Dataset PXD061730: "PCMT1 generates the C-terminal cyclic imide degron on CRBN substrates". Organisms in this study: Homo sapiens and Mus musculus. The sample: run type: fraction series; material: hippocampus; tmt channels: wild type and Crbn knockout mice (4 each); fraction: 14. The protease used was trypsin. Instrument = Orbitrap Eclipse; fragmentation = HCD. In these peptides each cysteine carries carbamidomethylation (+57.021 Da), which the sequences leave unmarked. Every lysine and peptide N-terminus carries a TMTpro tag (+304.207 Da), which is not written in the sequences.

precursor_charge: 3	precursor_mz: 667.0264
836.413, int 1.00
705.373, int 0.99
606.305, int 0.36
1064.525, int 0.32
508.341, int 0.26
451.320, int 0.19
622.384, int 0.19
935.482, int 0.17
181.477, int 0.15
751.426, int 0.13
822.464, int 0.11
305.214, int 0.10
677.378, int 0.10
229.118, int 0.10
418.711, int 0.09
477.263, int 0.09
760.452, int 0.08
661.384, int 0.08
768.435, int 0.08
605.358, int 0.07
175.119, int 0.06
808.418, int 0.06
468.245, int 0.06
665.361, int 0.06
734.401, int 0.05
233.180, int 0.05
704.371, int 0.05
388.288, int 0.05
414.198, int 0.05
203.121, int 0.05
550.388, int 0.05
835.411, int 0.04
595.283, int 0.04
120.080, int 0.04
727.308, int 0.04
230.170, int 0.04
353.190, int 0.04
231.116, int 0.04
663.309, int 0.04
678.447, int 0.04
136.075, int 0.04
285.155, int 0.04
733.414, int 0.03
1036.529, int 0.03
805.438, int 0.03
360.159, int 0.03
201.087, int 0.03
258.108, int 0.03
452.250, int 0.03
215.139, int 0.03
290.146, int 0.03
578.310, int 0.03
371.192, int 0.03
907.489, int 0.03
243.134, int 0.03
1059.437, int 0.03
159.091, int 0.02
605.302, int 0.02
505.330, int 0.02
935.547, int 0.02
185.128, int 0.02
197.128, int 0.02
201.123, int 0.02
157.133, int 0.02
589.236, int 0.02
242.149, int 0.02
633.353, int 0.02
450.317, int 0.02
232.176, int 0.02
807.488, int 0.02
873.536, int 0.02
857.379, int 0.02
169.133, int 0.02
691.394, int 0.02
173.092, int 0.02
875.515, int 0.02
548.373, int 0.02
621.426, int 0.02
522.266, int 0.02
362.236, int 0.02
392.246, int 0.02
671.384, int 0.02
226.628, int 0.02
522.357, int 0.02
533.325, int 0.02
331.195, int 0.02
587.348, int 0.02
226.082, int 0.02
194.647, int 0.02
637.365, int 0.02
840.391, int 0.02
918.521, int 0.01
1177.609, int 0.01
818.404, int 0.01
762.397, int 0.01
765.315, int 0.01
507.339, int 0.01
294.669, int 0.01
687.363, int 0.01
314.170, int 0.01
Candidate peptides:
* GDEVMVELAENGK, probability 99%
Molecular formula: C73[13C]14H145N17[15N]4O29S; Monoisotopic mass: 1998.0589 Da; Mass error: -0.8 ppm; Share of listed intensity explained: 70%; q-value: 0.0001; Order not shown by the fragments: none
Assigned peaks:
ion	m/z
b5	836.413
b4	705.373
b3	606.305
b7	1064.525
y2	508.341
y1	451.320
y3	622.384
b6	935.482
y4	751.426
y5	822.464
cleaved tag	305.214
a4	677.378
internal-EV	229.118
b2	477.263
y3-NH3	605.358
a5	808.418
y4-NH3	734.401
internal-VM-CO	203.121
internal-VM	231.116
y4-H2O	733.414
a7	1036.529
y5-NH3	805.438
internal-EVM	360.159
internal-AE	201.087
internal-EL-CO	215.139
a3	578.310
a6	907.489
internal-EL	243.134
y6	935.547
internal-LA	185.128
internal-EV-CO	201.123
internal-LA-CO	157.133
internal-AE-CO	173.092
b1	362.236
y6-NH3	918.521
b8	1177.609
b5-H2O	818.404
b4-H2O	687.363
internal-ELA	314.170